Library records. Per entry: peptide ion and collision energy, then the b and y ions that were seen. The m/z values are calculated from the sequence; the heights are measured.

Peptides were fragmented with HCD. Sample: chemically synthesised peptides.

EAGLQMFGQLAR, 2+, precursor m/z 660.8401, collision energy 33
175.119	41	y1
201.087	10	b2
246.156	13	y2
258.108	37	b3
359.240	12	y3
371.193	8	b4
487.299	8	y4
499.251	3	b5
544.320	63	y5
630.292	3	b6
691.389	88	y6
822.429	100	y7
950.488	84	y8
1063.572	6	y9
1120.593	17	y10

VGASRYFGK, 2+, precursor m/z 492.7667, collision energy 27
147.113	23	y1
157.097	27	b2
204.134	28	y2
228.134	5	b3
315.166	1	b4
317.669	1	b6++
351.203	7	y3
379.203	3	y6++
414.722	23	y7++
419.714	1	b8++
443.233	100	y8++
471.267	8	b5
514.266	4	y4
634.331	7	b6
670.367	3	y5
757.399	18	y6
781.399	22	b7
828.436	23	y7
838.421	25	b8
885.458	65	y8

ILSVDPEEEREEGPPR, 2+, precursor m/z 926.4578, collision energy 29
175.119	1	y1
227.175	1	b2
272.172	1	y2
314.207	1	b3
369.224	1	y3
426.246	7	y4
485.241	1	y8++
528.303	1	b5
549.762	2	y9++
555.289	2	y5
662.810	100	y11++
684.331	1	y6
720.323	1	y12++
769.858	1	y13++
813.374	1	y14++
840.432	1	y7
869.916	1	y15++
883.441	1	b8
969.475	1	y8
1297.627	1	b11
1324.613	1	y11
1426.670	4	b12
1483.691	1	b13

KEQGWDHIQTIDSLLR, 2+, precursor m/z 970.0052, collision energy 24
175.119	35	y1
288.203	11	y2
386.203	16	b3
488.319	100	y4
603.346	25	y5
629.304	23	b5
744.331	73	b6
748.896	8	y12++
817.478	14	y7
841.436	52	y14++
881.390	20	b7
905.958	73	y15++
945.536	44	y8
994.474	39	b8
1058.620	24	y9
1195.679	67	y10
1310.706	16	y11
1451.691	11	b12

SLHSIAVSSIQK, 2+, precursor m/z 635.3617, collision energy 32
147.113	20	y1
201.123	8	b2
275.171	23	y2
338.182	72	b3
388.255	7	y3
425.214	31	b4
475.287	11	y4
535.304	100	y10++
538.298	10	b5
562.309	27	b11++
562.320	27	y5
591.846	3	y11++
609.336	21	b6
661.388	14	y6
708.404	21	b7
732.425	52	y7
795.436	10	b8
845.509	31	y8
882.468	3	b9
932.541	96	y9
1069.600	14	y10

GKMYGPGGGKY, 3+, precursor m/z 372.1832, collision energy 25
182.081	7	y1
184.102	1	y3++
186.124	26	b2
212.613	2	y4++
269.128	3	b5++
289.650	72	y6++
310.176	5	y2
317.164	7	b3
317.655	1	b6++
318.161	9	y7++
346.165	1	b7++
367.198	7	y3
399.693	1	y8++
424.219	20	y4
465.213	1	y9++
467.234	1	b10++
480.228	13	b4
481.241	100	y5
529.260	3	y10++
537.249	57	b5
578.293	16	y6
635.315	9	y7
691.323	1	b7
798.378	2	y8

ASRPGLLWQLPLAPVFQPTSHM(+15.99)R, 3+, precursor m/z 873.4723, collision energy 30
159.076	3	b2
175.119	8	y1
315.178	13	b3
348.214	3	b7++
372.677	21	y6++
441.253	23	b8++
459.213	4	y3
505.283	58	b9++
510.240	12	y8++
546.245	7	y4
559.774	5	y9++
561.825	52	b10++
582.336	16	b6
608.301	68	y10++
610.351	35	b11++
643.819	18	y11++
647.293	4	y5
666.893	11	b12++
695.420	46	b7
702.411	21	b13++
744.346	100	y6
748.888	22	y13++
750.938	5	b14++
805.430	3	y14++
872.404	24	y7
881.499	28	b8
1009.558	52	b9
1019.473	30	y8
1118.541	7	y9
1122.642	79	b10
1215.594	75	y10
1222.649	7	b22++
1286.631	8	y11
1332.779	12	b12
1399.715	5	y12
1403.816	53	b13
1496.768	22	y13

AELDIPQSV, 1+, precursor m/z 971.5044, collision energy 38
118.086	12	y1
201.087	100	b2
314.171	20	b3
333.177	14	y3
429.198	33	b4
430.230	48	y4

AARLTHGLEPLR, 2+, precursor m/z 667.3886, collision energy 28
175.119	52	y1
299.183	14	b3
385.256	100	y3
523.791	10	b10++
580.333	11	b11++
627.382	11	y5
650.373	34	b6
684.404	12	y6
922.510	16	y8
949.521	94	b9
1035.595	21	y9
1159.658	17	b11